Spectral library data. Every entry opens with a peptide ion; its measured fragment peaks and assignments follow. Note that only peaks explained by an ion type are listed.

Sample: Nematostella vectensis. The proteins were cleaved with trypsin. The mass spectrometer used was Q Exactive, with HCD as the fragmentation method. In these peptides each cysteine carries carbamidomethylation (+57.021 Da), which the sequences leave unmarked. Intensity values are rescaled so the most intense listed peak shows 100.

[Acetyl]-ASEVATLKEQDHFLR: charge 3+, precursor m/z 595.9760
173.09/6 a(2)+
175.12/40 y(1)+
183.08/10 b(2)-H2O+
201.09/36 b(2)+
286.67/8 y(4)++
288.20/7 y(2)+
312.12/66 b(3)-H2O+
330.13/53 b(3)+
429.20/20 b(4)+
435.27/6 y(3)+
463.73/6 y(7)-H2O++
486.27/8 y(12)+++
536.78/57 y(8)++
558.29/22 y(14)+++
572.33/59 y(4)+
593.32/30 y(9)++
643.85/59 y(10)++
670.36/19 y(11)-H2O++
679.36/100 y(11)++
687.35/9 y(5)+
719.90/11 y(12)-H2O++
728.90/76 y(12)++
815.41/22 y(6)+
836.94/21 y(14)++
944.45/51 y(7)+
1072.56/29 y(8)+
Chance of being right: 99%

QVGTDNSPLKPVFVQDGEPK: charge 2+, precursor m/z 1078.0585
200.14/8 a(2)+
202.08/3 internal-NS
211.14/4 internal-PL
226.15/13 y(2)-H2O+
228.13/4 b(2)+
230.08/2 internal-DN
242.19/2 internal-LK
244.17/77 y(2)+
339.24/16 internal-PLK
344.20/4 internal-PVF
355.20/3 y(3)-H2O+
369.18/3 b(4)-NH3+
388.15/3 internal-GTDN
430.23/31 y(4)+
443.27/3 internal-PVFV
483.22/10 b(5)-H2O+
545.26/9 y(5)+
598.25/2 b(6)-NH3+
656.29/3 y(6)-NH3+
673.32/11 y(6)+
684.30/9 b(7)-H2O+
685.28/18 b(7)-NH3+
772.38/3 y(7)+
827.95/11 y(15)++
885.45/3 y(16)++
912.45/3 b(9)+
919.45/9 y(8)+
947.46/3 b(18)-H2O++
964.48/12 y(18)++
1000.51/7 y(9)-H2O+
1022.54/2 b(10)-H2O+
1040.53/2 b(10)+
1069.05/27 p-H2O++
1069.54/100 p-NH3++
1115.57/54 y(10)+
1219.64/2 b(12)-NH3+
1243.68/4 y(11)+
1453.80/18 y(13)+
1540.83/3 y(14)+
1654.89/3 y(15)+
1708.88/8 b(16)-NH3+
1894.92/13 b(18)-NH3+
1911.97/8 b(18)+
Chance of being right: 99%

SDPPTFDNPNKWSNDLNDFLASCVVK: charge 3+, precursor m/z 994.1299
246.18/9 y(2)+
296.16/8 internal-PPT
343.16/5 internal-NDL
505.28/5 y(4)+
558.26/24 internal-PPTFD
592.31/24 y(5)+
663.35/38 y(6)+
672.30/16 internal-PPTFDN
691.31/8 b(12)-H2O++
776.43/25 y(7)+
874.35/4 b(8)+
923.50/24 y(8)+
926.78/48 y(24)+++
927.11/100 y(24)+++ iso1
988.45/8 p-NH3+++
1038.53/19 y(9)+
1054.02/9 y(18)++
1111.04/4 y(19)++
1152.57/34 y(10)+
1265.64/15 y(11)+
1341.16/14 y(23)++
1371.63/20 a(12)+
1372.64/28 a(12)+ iso1
1380.67/4 y(12)+
1399.65/4 b(12)+
1494.73/4 y(13)+
1581.75/10 y(14)+
Chance of being right: 99%